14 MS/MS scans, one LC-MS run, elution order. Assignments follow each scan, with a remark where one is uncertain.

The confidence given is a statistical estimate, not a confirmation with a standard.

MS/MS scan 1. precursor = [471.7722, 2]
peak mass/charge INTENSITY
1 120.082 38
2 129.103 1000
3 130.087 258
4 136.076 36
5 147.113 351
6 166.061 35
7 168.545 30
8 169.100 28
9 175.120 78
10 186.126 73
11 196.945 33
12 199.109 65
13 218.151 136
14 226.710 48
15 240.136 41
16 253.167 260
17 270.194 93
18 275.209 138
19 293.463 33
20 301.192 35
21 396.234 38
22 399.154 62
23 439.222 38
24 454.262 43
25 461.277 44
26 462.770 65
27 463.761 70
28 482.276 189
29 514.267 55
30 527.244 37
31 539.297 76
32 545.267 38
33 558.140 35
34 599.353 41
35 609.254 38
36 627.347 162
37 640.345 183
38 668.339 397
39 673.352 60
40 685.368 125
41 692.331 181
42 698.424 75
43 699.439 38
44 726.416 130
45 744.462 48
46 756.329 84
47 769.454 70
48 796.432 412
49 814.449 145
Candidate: IRPDGEKK
Probability: 98%
Peak assignments:
m/z 129.10: y1-H2O
m/z 796.43: b7
m/z 668.34: b6
m/z 147.11: y1
m/z 253.17: b2-NH3
m/z 130.09: y1-NH3
m/z 482.28: b4
m/z 640.35: a6
m/z 275.21: y2
m/z 270.19: b2
m/z 539.30: b5
m/z 462.77: parent-H2O++
m/z 399.15: internal PDGE
m/z 673.35: y6
m/z 461.28: y4

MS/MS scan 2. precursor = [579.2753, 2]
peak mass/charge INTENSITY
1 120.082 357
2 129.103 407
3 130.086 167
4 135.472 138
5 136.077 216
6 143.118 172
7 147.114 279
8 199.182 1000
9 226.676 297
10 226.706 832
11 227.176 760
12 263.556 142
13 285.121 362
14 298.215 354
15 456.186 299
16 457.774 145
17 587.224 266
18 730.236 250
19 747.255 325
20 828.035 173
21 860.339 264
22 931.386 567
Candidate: ILALC[Carbamidomethyl]MGNHE
Probability: 99%
Peak assignments:
m/z 199.18: a2
m/z 227.18: b2
m/z 931.39: y8
m/z 285.12: y2
m/z 298.22: b3
m/z 747.26: y6
m/z 456.19: y4
m/z 587.22: y5
m/z 860.34: y7
m/z 730.24: y6-NH3

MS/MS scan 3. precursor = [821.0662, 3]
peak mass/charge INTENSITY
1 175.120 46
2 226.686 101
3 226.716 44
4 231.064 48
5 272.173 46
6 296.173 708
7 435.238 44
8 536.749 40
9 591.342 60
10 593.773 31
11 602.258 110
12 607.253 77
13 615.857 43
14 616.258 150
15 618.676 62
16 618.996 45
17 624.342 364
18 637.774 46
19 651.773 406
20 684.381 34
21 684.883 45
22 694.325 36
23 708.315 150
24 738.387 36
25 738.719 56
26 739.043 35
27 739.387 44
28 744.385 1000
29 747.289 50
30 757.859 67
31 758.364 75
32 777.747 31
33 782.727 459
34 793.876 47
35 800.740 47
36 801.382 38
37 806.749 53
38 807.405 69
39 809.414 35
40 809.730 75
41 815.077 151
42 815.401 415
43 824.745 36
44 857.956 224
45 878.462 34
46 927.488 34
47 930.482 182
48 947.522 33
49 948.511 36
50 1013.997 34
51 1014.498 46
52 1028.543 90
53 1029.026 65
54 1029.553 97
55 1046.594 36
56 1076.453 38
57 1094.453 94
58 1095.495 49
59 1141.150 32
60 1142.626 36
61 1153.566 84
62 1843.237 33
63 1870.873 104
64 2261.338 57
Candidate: DDGTSDRPYSHALVAGIDRYPR
Probability: 99%
Peak assignments:
m/z 744.39: y20+++
m/z 296.17: y4++
m/z 782.73: y21+++
m/z 815.40: parent-NH3+++
m/z 651.77: b12++
m/z 857.96: y15++
m/z 930.48: y8-NH3
m/z 815.08: parent-H2O+++
m/z 616.26: b11++
m/z 708.32: b13++
m/z 1870.87: b18
m/z 1029.55: y9-NH3
m/z 1094.45: b10
m/z 1028.54: y9-H2O
m/z 607.25: b11-H2O++
m/z 758.36: b14++ M+1
m/z 757.86: b14++
m/z 591.34: y4
m/z 747.29: b7
m/z 1095.50: b20++
m/z 231.06: b2
m/z 272.17: y2
m/z 1014.50: b19++ M+1
m/z 175.12: y1
m/z 684.88: y12++ M+1
m/z 435.24: y3
m/z 615.86: y11++
m/z 1076.45: b10-H2O
m/z 1046.59: y9
m/z 1142.63: y10-NH3
m/z 809.41: y14++
m/z 1014.00: b19++
m/z 927.49: y16-NH3++
m/z 684.38: y12++
m/z 947.52: y8

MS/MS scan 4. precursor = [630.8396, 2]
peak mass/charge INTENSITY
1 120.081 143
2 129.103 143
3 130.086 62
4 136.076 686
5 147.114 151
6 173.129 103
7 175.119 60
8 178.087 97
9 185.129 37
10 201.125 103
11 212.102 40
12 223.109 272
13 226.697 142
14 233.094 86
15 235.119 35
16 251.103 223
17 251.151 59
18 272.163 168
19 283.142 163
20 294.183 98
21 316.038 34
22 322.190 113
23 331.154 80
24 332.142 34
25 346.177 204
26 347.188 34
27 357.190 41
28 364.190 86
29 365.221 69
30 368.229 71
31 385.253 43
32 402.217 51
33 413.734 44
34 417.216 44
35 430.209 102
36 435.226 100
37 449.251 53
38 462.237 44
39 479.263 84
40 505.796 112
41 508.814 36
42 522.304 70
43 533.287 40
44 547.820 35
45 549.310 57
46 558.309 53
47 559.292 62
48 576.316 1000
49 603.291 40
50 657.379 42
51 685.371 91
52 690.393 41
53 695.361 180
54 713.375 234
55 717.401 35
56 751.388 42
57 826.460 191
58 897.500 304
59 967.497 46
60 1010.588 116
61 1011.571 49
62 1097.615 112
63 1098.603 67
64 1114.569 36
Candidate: YSLALHPNAFK
Probability: 99%
Peak assignments:
m/z 576.32: y5
m/z 136.08: imm(Y)
m/z 897.50: y8
m/z 223.11: a2
m/z 713.38: y6
m/z 251.10: b2
m/z 346.18: b3-H2O
m/z 826.46: y7
m/z 272.16: internal SLA
m/z 283.14: internal PNA
m/z 147.11: y1
m/z 120.08: imm(F)
m/z 129.10: y1-H2O
m/z 1010.59: y9
m/z 322.19: internal ALH
m/z 1097.62: y10
m/z 505.80: y9++
m/z 173.13: internal SL-CO
m/z 201.13: internal SL
m/z 430.21: internal PNAF
m/z 435.23: b4
m/z 294.18: y2
m/z 685.37: b6
m/z 233.09: b2-H2O
m/z 364.19: b3
m/z 479.26: y4
m/z 365.22: y3
m/z 559.29: y5-NH3
m/z 130.09: y1-NH3
m/z 251.15: internal LH
m/z 549.31: y10++
m/z 449.25: y8++
m/z 967.50: b9
m/z 413.73: y7++
m/z 462.24: y4-NH3
m/z 417.22: b4-H2O
m/z 657.38: a6
m/z 357.19: y6++
m/z 212.10: internal PN
m/z 185.13: internal LA
m/z 1114.57: b10
m/z 235.12: internal HP

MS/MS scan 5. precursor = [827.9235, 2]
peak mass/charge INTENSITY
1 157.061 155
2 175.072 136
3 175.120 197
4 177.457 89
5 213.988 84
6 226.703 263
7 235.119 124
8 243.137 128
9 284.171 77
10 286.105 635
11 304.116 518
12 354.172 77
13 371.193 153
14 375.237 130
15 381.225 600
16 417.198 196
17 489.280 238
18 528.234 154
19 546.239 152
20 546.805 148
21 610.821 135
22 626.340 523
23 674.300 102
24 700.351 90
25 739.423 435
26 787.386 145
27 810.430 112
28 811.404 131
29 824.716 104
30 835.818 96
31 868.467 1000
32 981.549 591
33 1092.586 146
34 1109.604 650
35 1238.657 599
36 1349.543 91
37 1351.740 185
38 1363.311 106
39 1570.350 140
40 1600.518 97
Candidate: SSELEQIELHNSIR
Probability: 99%
Peak assignments:
m/z 868.47: y7
m/z 1109.60: y9
m/z 286.11: b3-H2O
m/z 1238.66: y10
m/z 981.55: y8
m/z 626.34: y5
m/z 304.12: b3
m/z 739.42: y6
m/z 489.28: y4
m/z 175.12: y1
m/z 417.20: b4
m/z 1351.74: y11
m/z 157.06: b2-H2O
m/z 528.23: b5-H2O
m/z 371.19: internal LEQ
m/z 546.24: b5
m/z 1092.59: y9-NH3
m/z 787.39: b7
m/z 175.07: b2
m/z 610.82: y10-H2O++
m/z 375.24: y3
m/z 243.14: internal EL
m/z 674.30: b6

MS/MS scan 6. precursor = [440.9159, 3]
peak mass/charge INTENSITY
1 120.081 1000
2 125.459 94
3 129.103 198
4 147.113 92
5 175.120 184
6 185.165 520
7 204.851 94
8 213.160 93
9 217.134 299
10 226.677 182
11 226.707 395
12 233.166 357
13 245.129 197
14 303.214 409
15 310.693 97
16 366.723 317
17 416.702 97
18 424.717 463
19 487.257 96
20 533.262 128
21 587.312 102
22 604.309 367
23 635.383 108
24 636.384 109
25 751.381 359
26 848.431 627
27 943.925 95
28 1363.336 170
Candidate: LVFLPFADDKR
Probability: 99%
Peak assignments:
m/z 120.08: imm(F)
m/z 848.43: y7
m/z 185.17: a2
m/z 424.72: y7++
m/z 303.21: y2
m/z 604.31: y5
m/z 751.38: y6
m/z 217.13: internal PF-CO
m/z 245.13: internal PF
m/z 175.12: y1
m/z 533.26: y4
m/z 213.16: b2

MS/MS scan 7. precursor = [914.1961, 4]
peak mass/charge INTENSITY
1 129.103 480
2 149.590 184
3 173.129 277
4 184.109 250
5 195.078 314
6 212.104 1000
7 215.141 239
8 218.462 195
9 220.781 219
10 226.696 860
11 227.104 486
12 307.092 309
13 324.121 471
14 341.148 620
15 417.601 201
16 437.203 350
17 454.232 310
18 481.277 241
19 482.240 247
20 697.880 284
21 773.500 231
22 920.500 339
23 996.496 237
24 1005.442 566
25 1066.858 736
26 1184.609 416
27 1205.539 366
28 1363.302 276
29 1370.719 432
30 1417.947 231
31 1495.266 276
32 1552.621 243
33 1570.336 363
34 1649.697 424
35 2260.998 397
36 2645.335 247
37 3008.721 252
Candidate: NPELPNAAQAQKEEQLKIDEAESLNDEELEEK at M+2
Probability: 60%
Close rivals: none of these (prob. 40%)
Peak assignments:
m/z 212.10: b2
m/z 1066.86: y28+++
m/z 341.15: b3
m/z 1005.44: y8
m/z 227.10: internal PE
m/z 129.10: y1-H2O
m/z 324.12: b3-NH3
m/z 1649.70: y14
m/z 1205.54: y10
m/z 437.20: b4-NH3
m/z 195.08: b2-NH3
m/z 454.23: b4
m/z 184.11: a2
m/z 482.24: internal PNAAQ
m/z 996.50: y26+++

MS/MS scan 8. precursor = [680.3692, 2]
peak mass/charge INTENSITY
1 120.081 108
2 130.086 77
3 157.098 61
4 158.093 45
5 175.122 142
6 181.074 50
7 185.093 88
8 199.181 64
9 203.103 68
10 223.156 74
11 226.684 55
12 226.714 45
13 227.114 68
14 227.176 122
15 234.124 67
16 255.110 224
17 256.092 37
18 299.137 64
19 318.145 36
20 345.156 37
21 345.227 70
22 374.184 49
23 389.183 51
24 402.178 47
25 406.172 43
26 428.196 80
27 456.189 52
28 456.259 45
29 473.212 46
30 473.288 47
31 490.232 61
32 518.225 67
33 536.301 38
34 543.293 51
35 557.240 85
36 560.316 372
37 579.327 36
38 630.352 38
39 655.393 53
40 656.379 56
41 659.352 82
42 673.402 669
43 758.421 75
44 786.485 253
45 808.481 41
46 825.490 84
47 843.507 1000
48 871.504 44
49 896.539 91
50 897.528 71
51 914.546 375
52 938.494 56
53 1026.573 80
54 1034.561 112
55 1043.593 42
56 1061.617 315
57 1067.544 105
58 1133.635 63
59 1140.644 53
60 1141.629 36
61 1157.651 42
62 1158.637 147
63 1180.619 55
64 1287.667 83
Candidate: T[Dehydrated]TNFAGILSQGLR
Probability: 25%
Close rivals: TT[Dehydrated]NFAGILSQGLR (prob. 25%); none of these (prob. 50%)
Localization is not certain.
Peak assignments for the first candidate:
m/z 843.51: y8
m/z 673.40: y6
m/z 914.55: y9
m/z 560.32: y5
m/z 1061.62: y10
m/z 786.49: y7
m/z 1158.64: y11-NH3
m/z 175.12: y1
m/z 227.18: internal IL
m/z 120.08: imm(F)
m/z 896.54: y9-H2O
m/z 185.09: b2
m/z 557.24: b6-NH3
m/z 825.49: y8-H2O
m/z 428.20: b4-H2O
m/z 897.53: y9-NH3
m/z 345.23: y3
m/z 199.18: internal IL-CO
m/z 299.14: b3
m/z 157.10: a2
m/z 656.38: y6-NH3
m/z 655.39: y6-H2O
m/z 543.29: y5-NH3
m/z 473.29: y4
m/z 456.26: y4-NH3
m/z 158.09: y1-NH3
m/z 1043.59: y10-H2O
m/z 1157.65: y11-H2O
m/z 630.35: y12-NH3++
m/z 579.33: y11-H2O++

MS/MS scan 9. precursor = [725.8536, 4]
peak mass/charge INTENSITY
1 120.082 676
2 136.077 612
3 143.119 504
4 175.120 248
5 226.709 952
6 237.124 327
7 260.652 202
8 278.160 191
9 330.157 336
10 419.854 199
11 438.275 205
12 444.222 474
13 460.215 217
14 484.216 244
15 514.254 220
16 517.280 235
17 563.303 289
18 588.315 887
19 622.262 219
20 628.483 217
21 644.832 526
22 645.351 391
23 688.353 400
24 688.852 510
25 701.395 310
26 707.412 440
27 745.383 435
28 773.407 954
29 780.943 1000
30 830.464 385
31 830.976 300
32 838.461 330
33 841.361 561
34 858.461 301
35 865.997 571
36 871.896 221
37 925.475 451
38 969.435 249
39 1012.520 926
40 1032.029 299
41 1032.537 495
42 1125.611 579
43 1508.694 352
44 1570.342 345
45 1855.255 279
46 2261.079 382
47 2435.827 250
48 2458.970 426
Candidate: [Carbamidomethyl]-NWRDPDQTDGLGLSYLSSHIANVER
Probability: 65%
Close rivals: none of these (prob. 35%)
Peak assignments:
m/z 773.41: y14++
m/z 1012.52: y9
m/z 588.32: y5
m/z 136.08: imm(Y)
m/z 1125.61: y10
m/z 841.36: b6
m/z 644.83: y11++
m/z 688.85: y12++ M+1
m/z 925.48: y8
m/z 688.35: y12++
m/z 1508.69: b13-NH3
m/z 330.16: a2
m/z 838.46: y7
m/z 701.40: y6
m/z 858.46: y16++
m/z 563.30: y10++
m/z 969.44: b7
m/z 175.12: y1
m/z 484.22: internal RDPD
m/z 517.28: y4
m/z 514.25: b3

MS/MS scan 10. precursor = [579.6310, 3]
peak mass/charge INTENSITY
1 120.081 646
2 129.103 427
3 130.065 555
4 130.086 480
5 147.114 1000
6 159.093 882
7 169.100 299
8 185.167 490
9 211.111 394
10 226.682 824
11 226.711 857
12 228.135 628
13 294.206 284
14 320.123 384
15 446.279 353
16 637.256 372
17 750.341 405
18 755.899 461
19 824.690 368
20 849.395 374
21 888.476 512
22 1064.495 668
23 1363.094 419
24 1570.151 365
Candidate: VQSDGQIVLVDDWIK with a sodium ion in place of a proton (+21.982 Da) (unlocalised)
Probability: 40%
Close rivals: none of these (prob. 60%)
Peak assignments:
m/z 147.11: y1
m/z 159.09: imm(W)
m/z 228.14: b2
m/z 888.48: y7
m/z 130.09: y1-NH3
m/z 129.10: y1-H2O
m/z 750.34: b7
m/z 211.11: b2-NH3
m/z 849.40: b8
m/z 637.26: b6
m/z 446.28: y3

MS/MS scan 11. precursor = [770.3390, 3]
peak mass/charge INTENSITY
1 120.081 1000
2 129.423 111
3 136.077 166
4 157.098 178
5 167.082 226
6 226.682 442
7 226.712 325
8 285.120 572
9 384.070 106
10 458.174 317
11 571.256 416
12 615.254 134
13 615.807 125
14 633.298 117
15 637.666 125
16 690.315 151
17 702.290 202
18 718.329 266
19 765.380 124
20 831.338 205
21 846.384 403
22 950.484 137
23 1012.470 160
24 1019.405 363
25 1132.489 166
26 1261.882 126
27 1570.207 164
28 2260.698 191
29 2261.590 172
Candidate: C[Carbamidomethyl]PEALFQPSFLGMESC[Carbamidomethyl]GIHE
Probability: 99%
Peak assignments:
m/z 120.08: imm(F)
m/z 285.12: y2
m/z 571.26: b5
m/z 846.38: b7
m/z 1019.41: y9
m/z 458.17: b4
m/z 718.33: b6
m/z 831.34: y7
m/z 702.29: y6
m/z 1132.49: y10
m/z 1012.47: b9-H2O
m/z 615.25: y5

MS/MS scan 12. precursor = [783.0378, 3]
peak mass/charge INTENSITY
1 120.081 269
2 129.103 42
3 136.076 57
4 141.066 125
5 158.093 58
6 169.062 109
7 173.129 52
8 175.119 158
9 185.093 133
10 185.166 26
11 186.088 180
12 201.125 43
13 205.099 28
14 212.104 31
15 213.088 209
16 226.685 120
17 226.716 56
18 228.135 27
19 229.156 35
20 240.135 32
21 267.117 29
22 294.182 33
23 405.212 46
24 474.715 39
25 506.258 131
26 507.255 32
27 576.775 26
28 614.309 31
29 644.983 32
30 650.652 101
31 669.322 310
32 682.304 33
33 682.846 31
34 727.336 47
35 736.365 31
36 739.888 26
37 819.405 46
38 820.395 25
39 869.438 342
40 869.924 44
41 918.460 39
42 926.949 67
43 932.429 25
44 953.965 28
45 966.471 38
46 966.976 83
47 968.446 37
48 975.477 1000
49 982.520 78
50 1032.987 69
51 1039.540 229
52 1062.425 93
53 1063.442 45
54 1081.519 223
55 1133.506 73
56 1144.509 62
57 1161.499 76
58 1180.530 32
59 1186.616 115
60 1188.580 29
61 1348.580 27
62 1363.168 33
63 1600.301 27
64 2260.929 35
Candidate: unassigned

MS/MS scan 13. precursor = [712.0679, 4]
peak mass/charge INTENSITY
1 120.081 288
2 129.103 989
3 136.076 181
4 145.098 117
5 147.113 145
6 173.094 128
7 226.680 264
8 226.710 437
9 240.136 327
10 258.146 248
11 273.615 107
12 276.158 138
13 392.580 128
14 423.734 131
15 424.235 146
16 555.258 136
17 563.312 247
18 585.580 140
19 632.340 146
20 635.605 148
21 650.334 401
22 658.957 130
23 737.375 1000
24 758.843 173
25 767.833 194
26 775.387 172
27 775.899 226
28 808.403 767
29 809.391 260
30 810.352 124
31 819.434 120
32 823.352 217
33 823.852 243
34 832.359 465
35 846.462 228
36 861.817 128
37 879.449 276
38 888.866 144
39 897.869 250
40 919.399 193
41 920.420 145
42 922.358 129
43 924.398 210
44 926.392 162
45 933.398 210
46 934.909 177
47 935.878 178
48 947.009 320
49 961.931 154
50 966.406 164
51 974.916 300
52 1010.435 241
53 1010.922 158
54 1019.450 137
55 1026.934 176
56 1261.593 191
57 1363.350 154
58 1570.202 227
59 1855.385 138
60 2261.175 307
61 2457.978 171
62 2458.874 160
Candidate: EKLC[Carbamidomethyl]YVALDFEQEMATAASSSSLEK with a calcium ion in place of two protons (+37.947 Da); the site is not settled
Probability: 90%
Peak assignments:
m/z 737.38: y7
m/z 129.10: y1-H2O
m/z 808.40: y8
m/z 832.36: b13++
m/z 650.33: y6
m/z 240.14: b2-H2O
m/z 974.92: b16-H2O++
m/z 120.08: imm(F)
m/z 879.45: y9
m/z 897.87: b14++
m/z 258.15: b2
m/z 563.31: y5
m/z 823.85: b13-NH3++
m/z 1010.44: b17-H2O++
m/z 823.35: b13-H2O++
m/z 924.40: b15-H2O++
m/z 933.40: b15++
m/z 767.83: b12++
m/z 136.08: imm(Y)
m/z 1026.93: y19++
m/z 758.84: b12-H2O++
m/z 775.39: b6-H2O
m/z 2457.98: y22-NH3
m/z 1010.92: b17-NH3++
m/z 632.34: y6-H2O
m/z 147.11: y1
m/z 888.87: b14-H2O++
m/z 276.16: y2
m/z 1019.45: b17++
m/z 173.09: internal AT
m/z 145.10: internal AT-CO

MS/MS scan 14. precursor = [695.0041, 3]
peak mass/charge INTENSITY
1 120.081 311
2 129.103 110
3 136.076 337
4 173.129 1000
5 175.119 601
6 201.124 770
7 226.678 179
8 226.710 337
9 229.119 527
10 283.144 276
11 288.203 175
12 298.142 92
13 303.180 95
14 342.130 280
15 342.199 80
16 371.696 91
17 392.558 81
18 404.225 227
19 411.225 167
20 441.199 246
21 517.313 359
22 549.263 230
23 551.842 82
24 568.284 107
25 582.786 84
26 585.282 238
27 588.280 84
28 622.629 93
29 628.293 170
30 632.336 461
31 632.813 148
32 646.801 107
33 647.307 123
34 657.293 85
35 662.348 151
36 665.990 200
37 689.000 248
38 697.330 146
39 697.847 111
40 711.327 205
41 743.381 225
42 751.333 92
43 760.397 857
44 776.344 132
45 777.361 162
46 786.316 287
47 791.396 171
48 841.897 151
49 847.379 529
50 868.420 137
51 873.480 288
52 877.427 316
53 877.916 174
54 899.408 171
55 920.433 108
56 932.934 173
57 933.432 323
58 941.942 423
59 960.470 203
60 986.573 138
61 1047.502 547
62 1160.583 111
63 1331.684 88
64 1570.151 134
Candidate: unknown

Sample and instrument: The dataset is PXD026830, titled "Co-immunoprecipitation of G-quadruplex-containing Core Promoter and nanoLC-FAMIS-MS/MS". The sample analysed here came from Homo sapiens. The study asks how G-quadruplex structures in core promoter DNA influence transcription by identifying nuclear proteins that bind a biotin-labeled G4-forming core promoter DNA. Pull-downs with HEK293T nuclear extract were done with or without the G4-stabilizing ligand TMPyP4 (20 µM). The sample: strain: HEK293T; material: nuclear extract; extract: pull-down with biotinylated G4-containing core promoter DNA; treatment: vehicle (DMSO). Protein cleavage by trypsin. Instrument: Orbitrap Exploris 480, HCD.